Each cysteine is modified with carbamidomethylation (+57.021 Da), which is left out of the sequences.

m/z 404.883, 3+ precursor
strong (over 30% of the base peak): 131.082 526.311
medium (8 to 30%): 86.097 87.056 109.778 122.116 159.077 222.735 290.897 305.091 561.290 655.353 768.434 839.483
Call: SANTALEHITR, 0.99
PTMs: none; Formula: C50H85N17O18; Calculated mass: 1211.6258 Da; Cleavages seen: 5 of 10; Protein: mRNA 3'-end-processing protein RNA14 (SMACR_08606, A0A8S8ZT32); Residues: 443-453; Neutral mass: 1211.627 Da
Interpreted peaks: [(526.311, "y4"), (655.353, "y5"), (768.434, "y6"), (839.483, "y7"), (159.077, "b2"), (131.082, "a2"), (86.097, "imm. L/I"), (87.056, "imm. N")]

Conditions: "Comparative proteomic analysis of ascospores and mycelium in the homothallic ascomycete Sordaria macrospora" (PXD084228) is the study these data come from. This sample is of Sordaria macrospora origin. Sample conditions: genotype: wild type; medium: SWG medium. Digested with trypsin. Spectra from Q Exactive HF, fragmentation method HCD.